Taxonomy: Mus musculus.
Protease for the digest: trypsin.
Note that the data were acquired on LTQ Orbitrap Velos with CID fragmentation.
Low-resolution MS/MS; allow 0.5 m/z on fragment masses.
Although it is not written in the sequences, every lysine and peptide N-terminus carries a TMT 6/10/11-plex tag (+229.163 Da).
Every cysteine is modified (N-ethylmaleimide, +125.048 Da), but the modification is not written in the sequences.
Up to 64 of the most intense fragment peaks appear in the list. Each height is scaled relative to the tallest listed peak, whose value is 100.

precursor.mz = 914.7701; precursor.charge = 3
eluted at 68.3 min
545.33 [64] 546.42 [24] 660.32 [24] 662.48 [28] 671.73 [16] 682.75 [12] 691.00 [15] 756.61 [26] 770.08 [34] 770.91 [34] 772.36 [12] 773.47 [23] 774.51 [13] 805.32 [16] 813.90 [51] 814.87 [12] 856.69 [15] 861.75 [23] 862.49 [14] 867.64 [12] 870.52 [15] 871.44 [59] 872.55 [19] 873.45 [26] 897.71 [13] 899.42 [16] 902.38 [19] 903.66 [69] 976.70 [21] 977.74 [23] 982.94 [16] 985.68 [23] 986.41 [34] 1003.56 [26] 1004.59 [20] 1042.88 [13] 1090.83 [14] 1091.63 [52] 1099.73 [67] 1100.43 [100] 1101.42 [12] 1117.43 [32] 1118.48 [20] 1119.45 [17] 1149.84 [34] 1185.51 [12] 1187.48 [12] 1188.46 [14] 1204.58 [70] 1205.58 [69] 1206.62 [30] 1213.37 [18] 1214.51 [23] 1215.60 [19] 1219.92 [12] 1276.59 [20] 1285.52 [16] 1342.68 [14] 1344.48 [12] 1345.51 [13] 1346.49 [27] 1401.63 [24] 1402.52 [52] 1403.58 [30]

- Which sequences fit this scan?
  NSCIVCNMGHSNTEIDVASLR (almost certain)

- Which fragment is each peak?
  545.33 y5, 660.32 y6, 773.47 y7, 902.38 y8, 1003.56 y9, 1117.43 y10, 1204.58 y11, 986.41 y17^2, 772.36 b4, 871.44 b5, 1344.48 b8, 1401.63 b9, 770.08 b10^2, 870.52 b12^2, 1099.73 b16^2, 1185.51 a7, 546.42 y5 isotope, 774.51 y7 isotope, 872.55 b5 isotope, 1004.59 y9 isotope, 1118.48 y10 isotope

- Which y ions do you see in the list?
  y5, y6, y7, y8, y9, y10, y11 and y17.

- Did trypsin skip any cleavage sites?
  None present.

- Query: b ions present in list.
  b4, b5, b8, b9, b10, b12 and b16.

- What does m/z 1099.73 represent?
  Ion b16^2 is the peak at m/z 1099.73: the first 16 residues (NSCIVCNMGHSNTEID), charge 2+.